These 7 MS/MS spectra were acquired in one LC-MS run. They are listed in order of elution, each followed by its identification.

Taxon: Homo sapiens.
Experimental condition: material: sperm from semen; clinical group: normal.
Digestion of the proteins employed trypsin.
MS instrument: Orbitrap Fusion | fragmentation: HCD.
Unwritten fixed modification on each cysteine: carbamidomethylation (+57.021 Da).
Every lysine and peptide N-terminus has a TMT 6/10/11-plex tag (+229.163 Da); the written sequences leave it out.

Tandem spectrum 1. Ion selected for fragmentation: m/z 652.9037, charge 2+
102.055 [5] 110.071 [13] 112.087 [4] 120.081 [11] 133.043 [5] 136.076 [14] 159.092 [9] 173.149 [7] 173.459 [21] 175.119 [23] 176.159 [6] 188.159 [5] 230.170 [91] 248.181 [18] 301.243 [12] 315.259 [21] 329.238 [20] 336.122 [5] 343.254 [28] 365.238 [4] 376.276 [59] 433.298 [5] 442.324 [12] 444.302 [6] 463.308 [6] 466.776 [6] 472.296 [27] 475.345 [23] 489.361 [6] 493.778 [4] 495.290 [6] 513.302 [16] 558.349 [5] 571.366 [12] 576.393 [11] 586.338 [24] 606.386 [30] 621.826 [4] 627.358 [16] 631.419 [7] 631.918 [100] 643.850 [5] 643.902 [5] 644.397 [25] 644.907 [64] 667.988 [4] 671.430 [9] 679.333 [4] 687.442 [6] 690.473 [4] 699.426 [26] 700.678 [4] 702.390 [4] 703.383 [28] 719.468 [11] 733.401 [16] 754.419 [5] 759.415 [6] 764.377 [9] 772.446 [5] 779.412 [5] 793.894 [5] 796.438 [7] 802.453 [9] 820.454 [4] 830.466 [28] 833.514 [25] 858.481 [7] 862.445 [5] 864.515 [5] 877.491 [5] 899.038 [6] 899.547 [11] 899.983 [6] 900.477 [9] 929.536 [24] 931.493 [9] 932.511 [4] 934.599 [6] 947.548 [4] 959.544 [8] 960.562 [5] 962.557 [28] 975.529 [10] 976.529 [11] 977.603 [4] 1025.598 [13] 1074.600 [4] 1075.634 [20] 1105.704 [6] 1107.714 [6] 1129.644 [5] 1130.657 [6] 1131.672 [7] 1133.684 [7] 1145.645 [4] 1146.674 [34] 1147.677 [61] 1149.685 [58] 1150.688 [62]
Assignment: LENIMVK
Confidence in the match: 99%
Fragment ions: 376.276 y1, 475.345 y2, 606.386 y3, 719.468 y4, 833.514 y5, 962.557 y6, 343.254 b1, 472.296 b2, 586.338 b3, 699.426 b4, 830.466 b5, 929.536 b6, 315.259 a1, 444.302 a2, 558.349 a3, 671.430 a4, 643.902 precursor-H2O++, 644.397 precursor-NH3++, 102.055 immonium E, 230.170 cleaved tag

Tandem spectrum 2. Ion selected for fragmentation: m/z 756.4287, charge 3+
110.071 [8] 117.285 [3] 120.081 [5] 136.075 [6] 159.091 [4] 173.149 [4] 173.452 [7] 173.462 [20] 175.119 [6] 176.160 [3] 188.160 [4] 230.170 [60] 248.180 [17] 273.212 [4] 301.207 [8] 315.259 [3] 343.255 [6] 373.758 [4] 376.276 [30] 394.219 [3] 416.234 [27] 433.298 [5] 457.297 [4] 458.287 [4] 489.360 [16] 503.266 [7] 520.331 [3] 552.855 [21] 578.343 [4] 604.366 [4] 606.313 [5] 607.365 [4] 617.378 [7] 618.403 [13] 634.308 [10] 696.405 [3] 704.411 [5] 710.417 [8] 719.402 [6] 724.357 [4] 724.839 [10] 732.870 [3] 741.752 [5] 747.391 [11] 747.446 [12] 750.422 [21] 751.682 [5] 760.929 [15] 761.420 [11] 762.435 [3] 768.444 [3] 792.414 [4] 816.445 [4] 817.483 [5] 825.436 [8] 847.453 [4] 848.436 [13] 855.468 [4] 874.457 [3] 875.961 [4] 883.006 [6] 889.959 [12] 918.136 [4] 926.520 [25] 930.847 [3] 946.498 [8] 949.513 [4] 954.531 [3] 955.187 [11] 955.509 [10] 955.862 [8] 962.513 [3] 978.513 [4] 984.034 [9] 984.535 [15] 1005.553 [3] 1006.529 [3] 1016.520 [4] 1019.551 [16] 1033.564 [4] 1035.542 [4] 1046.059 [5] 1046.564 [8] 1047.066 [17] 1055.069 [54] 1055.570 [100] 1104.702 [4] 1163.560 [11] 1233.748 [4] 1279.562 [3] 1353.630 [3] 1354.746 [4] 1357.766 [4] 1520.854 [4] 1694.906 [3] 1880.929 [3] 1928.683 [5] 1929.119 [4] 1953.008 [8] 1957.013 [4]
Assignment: ADSMLTWEKEELK
Confidence in the match: 90%
Fragment ions: 376.276 y1, 489.360 y2, 618.403 y3, 747.446 y4, 1104.702 y5, 552.855 y5++, 1233.748 y6, 617.378 y6++, 710.417 y7++, 817.483 y9++, 883.006 y10++, 926.520 y11++, 984.034 y12++, 301.207 b1, 416.234 b2, 503.266 b3, 634.308 b4, 747.391 b5, 848.436 b6, 1163.560 b8, 825.436 b10++, 889.959 b11++, 946.498 b12++, 273.212 a1, 606.313 a4, 750.422 precursor-H2O+++, 159.091 immonium W, 230.170 cleaved tag, 984.535 y12++ isotope

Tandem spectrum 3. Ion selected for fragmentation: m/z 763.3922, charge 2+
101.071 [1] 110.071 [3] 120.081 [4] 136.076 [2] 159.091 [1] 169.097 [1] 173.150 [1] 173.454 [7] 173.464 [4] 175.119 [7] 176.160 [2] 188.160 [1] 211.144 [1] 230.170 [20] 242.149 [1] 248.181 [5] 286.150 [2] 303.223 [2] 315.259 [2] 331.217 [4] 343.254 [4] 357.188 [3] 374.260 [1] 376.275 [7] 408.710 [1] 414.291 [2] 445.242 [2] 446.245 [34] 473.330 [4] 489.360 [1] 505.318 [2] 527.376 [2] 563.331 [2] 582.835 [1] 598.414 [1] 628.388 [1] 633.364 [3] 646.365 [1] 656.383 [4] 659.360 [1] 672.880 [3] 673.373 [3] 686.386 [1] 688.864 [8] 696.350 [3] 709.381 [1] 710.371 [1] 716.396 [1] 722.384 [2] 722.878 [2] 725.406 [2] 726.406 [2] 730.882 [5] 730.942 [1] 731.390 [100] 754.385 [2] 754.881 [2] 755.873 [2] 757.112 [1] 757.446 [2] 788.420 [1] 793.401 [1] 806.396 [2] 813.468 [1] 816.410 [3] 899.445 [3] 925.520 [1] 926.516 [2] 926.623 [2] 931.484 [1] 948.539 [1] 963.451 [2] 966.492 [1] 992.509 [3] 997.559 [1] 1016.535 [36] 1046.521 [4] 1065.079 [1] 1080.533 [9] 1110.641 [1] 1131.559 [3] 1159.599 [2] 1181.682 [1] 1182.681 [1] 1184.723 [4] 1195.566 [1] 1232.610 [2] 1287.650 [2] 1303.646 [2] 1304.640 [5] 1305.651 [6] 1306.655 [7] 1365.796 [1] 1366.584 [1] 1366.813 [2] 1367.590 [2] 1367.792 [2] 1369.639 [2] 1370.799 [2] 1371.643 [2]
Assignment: TDPICM[Oxidation]FLQR
Confidence in the match: 99%
Fragment ions: 175.119 y1, 563.331 y4, 710.371 y5, 1080.533 y8, 1195.566 y9, 331.217 b1, 446.245 b2, 656.383 b4, 816.410 b5, 963.451 b6, 286.150 y2-NH3, 646.365 y5-CH4SO, 806.396 y6-CH4SO, 1016.535 y8-CH4SO, 1131.559 y9-CH4SO, 899.445 b6-CH4SO, 1046.521 b7-CH4SO, 1159.599 b8-CH4SO, 303.223 a1, 628.388 a4, 788.420 a5, 731.390 precursor-CH4SO++, 754.385 precursor-H2O++, 754.881 precursor-NH3++, 101.071 immonium Q, 120.081 immonium F, 230.170 cleaved tag

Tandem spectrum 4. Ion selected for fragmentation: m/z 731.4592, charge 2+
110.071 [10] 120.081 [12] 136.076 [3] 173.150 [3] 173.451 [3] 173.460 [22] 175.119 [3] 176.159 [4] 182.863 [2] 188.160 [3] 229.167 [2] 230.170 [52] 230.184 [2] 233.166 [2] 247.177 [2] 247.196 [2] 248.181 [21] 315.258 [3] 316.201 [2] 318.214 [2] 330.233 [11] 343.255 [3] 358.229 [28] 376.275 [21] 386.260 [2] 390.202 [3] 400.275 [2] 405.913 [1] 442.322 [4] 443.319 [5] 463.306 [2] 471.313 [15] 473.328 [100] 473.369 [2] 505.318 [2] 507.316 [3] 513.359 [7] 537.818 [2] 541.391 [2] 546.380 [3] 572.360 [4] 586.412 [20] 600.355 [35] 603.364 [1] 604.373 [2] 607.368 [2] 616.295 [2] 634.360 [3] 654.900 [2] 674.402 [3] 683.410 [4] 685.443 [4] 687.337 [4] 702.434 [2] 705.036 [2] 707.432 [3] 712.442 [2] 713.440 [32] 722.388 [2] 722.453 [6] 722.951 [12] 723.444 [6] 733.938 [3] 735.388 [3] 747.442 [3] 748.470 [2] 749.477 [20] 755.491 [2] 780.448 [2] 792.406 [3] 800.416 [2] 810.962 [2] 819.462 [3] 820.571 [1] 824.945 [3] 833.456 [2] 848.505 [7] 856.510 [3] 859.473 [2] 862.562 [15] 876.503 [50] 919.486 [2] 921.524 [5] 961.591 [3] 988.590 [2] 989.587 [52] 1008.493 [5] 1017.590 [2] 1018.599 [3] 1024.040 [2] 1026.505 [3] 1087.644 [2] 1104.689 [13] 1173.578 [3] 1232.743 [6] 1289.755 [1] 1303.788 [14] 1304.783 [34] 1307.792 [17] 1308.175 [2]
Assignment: QLELYLPK
Confidence in the match: 99%
Fragment ions: 376.275 y1, 473.328 y2, 586.412 y3, 749.477 y4, 862.562 y5, 1104.689 y7, 358.229 b1, 471.313 b2, 600.355 b3, 713.440 b4, 876.503 b5, 989.587 b6, 859.473 b5-NH3, 330.233 a1, 443.319 a2, 572.360 a3, 685.443 a4, 848.505 a5, 961.591 a6, 722.453 precursor-H2O++, 722.951 precursor-NH3++, 136.076 immonium Y, 230.170 cleaved tag

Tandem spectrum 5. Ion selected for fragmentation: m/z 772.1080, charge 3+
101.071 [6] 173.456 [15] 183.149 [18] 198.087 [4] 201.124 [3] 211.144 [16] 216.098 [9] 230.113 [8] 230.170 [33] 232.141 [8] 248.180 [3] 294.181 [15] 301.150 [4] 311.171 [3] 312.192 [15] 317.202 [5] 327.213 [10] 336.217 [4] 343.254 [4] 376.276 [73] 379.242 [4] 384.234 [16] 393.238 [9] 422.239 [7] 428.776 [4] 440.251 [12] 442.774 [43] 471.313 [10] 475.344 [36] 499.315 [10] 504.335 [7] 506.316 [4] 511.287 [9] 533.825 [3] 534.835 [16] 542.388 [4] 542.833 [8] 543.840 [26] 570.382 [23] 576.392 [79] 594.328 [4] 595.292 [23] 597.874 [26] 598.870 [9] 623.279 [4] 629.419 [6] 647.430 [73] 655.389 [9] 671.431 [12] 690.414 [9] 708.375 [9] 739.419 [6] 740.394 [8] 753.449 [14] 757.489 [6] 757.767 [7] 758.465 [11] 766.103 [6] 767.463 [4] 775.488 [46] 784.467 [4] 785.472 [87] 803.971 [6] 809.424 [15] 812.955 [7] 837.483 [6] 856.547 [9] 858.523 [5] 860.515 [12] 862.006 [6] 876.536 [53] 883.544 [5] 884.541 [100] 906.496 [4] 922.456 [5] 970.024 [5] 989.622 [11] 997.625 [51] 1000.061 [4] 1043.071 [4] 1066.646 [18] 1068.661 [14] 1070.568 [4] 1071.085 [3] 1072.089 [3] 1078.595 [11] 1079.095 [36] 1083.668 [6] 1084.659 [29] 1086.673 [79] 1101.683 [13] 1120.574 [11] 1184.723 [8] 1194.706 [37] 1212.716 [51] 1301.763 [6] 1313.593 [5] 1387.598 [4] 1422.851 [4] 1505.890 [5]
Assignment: SYDLTPVDKFWQK
Confidence in the match: 99%
Fragment ions: 376.276 y1, 504.335 y2, 690.414 y3, 837.483 y4, 597.874 y5++, 655.389 y6++, 1505.890 y8, 753.449 y8++, 803.971 y9++, 860.515 y10++, 317.202 b1, 595.292 b3, 708.375 b4, 809.424 b5, 1120.574 b8, 739.419 b9++, 812.955 b10++, 970.024 b12++, 766.103 precursor-H2O+++, 101.071 immonium Q, 230.170 cleaved tag

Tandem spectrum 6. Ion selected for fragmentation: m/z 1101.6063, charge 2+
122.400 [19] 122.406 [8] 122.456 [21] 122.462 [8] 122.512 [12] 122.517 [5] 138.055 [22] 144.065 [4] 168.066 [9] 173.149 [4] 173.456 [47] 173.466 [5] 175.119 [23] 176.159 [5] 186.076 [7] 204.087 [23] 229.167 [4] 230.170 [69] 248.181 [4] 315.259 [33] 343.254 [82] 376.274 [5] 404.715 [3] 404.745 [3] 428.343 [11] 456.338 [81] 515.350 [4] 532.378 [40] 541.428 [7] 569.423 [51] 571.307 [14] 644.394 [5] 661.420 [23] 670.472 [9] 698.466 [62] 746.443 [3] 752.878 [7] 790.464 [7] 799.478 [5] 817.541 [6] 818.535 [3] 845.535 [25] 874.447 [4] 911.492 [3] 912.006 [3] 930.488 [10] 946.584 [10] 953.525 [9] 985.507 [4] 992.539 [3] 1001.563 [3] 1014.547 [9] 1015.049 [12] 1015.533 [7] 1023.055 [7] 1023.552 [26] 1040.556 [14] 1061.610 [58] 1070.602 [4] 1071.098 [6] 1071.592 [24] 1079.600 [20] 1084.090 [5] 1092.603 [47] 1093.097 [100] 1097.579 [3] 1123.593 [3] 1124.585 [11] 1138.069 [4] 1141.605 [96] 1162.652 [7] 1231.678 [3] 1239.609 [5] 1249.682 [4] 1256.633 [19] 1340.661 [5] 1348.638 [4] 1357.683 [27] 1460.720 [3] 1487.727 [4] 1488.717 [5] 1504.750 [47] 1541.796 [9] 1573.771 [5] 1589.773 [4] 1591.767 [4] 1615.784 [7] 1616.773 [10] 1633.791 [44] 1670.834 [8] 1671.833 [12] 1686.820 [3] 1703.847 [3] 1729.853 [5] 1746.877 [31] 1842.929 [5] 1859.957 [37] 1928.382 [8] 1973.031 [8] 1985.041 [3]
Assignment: LLLEFTDTSYEEKR
Confidence in the match: 99%
Fragment ions: 175.119 y1, 532.378 y2, 661.420 y3, 790.464 y4, 953.525 y5, 1040.556 y6, 1141.605 y7, 571.307 y7++, 1256.633 y8, 1357.683 y9, 1504.750 y10, 752.878 y10++, 1633.791 y11, 1746.877 y12, 1859.957 y13, 930.488 y13++, 343.254 b1, 456.338 b2, 569.423 b3, 698.466 b4, 845.535 b5, 946.584 b6, 1061.610 b7, 1162.652 b8, 1249.682 b9, 1541.796 b11, 1670.834 b12, 1014.547 b13++, 515.350 y2-NH3, 644.394 y3-NH3, 1123.593 y7-H2O, 1124.585 y7-NH3, 1239.609 y8-NH3, 1340.661 y9-NH3, 1487.727 y10-NH3, 1615.784 y11-H2O, 1616.773 y11-NH3, 1729.853 y12-NH3, 1842.929 y13-NH3, 1231.678 b9-H2O, 315.259 a1, 428.343 a2, 541.428 a3, 670.472 a4, 817.541 a5, 1092.603 precursor-H2O++, 1093.097 precursor-NH3++, 230.170 cleaved tag, 1015.049 b13++ isotope, 1671.833 b12 isotope

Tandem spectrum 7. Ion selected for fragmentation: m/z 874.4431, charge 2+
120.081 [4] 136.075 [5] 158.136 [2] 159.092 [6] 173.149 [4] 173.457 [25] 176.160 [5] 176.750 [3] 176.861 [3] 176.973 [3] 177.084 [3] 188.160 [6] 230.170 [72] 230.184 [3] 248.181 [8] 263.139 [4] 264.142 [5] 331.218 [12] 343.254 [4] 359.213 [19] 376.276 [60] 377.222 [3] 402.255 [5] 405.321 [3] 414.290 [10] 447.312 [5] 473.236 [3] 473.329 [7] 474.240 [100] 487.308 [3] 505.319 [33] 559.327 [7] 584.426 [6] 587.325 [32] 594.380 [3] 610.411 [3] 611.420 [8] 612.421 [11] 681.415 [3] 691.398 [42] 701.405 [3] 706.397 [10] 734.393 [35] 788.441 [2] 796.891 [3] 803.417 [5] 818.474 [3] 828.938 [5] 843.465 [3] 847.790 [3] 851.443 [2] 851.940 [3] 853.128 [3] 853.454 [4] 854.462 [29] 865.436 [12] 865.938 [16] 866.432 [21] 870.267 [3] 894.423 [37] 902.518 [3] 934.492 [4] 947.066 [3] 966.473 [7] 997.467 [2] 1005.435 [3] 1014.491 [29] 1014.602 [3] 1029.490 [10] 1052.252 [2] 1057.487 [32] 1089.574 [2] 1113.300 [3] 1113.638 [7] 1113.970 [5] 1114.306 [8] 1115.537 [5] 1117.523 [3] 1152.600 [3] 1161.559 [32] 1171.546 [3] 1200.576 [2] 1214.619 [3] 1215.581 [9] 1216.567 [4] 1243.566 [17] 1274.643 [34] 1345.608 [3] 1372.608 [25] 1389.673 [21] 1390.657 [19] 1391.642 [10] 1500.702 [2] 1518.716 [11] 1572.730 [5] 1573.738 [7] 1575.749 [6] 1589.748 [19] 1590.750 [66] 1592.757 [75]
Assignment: EDLFCYWEK
Confidence in the match: 99%
Fragment ions: 376.276 y1, 505.319 y2, 691.398 y3, 854.462 y4, 1014.491 y5, 1161.559 y6, 1274.643 y7, 1389.673 y8, 359.213 b1, 474.240 b2, 587.325 b3, 734.393 b4, 894.423 b5, 1057.487 b6, 1243.566 b7, 1372.608 b8, 487.308 y2-H2O, 997.467 y5-NH3, 331.218 a1, 559.327 a3, 706.397 a4, 866.432 a5, 1029.490 a6, 865.436 precursor-H2O++, 120.081 immonium F, 136.075 immonium Y, 159.092 immonium W, 230.170 cleaved tag, 865.938 precursor-H2O++ isotope